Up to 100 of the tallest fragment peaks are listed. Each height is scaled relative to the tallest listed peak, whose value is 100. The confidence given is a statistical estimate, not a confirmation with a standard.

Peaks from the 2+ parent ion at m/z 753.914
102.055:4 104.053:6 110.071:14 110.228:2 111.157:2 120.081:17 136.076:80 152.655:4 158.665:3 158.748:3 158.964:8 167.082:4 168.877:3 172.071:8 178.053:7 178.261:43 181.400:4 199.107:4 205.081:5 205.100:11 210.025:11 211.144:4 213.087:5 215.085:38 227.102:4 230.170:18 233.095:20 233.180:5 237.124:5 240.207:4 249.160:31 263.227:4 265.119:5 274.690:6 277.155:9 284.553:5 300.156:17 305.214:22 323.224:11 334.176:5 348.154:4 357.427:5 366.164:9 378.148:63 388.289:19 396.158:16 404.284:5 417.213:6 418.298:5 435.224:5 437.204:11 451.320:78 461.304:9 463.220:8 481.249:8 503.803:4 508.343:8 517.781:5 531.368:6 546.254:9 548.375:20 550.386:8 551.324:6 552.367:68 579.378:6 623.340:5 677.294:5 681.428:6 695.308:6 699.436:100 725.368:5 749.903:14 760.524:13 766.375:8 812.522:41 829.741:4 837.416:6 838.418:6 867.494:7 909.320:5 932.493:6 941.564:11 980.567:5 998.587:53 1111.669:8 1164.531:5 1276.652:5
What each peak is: 699.436 [y3], 136.076 [immonium Y], 451.320 [y1], 552.367 [y2], 378.148 [b3-H2O], 998.587 [y6], 812.522 [y4], 215.085 [b2-H2O], 249.160 [internal-YI-CO], 305.214 [tag ion], 233.095 [b2], 300.156 [internal-IGE], 120.081 [immonium F], 396.158 [b3], 941.564 [y5], 205.100 [a2], 277.155 [internal-YI], 463.220 [internal-YIGE], 1111.669 [y7], 695.308 [b6], 681.428 [y3-H2O], 104.053 [immonium M], 237.124 [internal-TY-CO], 265.119 [internal-TY], 677.294 [b6-H2O], 334.176 [internal-YIG], 980.567 [y6-H2O], 435.224 [internal-TYIG], 102.055 [immonium E]
Putative peptide: MTYIGEIFTK[TMTpro] (99%)
Mods: a TMTpro tag on K10; Monoisotopic mass: 1505.8124 Da; Intensity explained: 63%; Cleavages seen: 8 of 9; Precursor neutral mass: 1505.813 Da

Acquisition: Source species: Mus musculus. Experimental condition: material: heart. Digestion of the proteins employed trypsin. The instrument was Orbitrap Fusion Lumos, and the fragmentation method was HCD.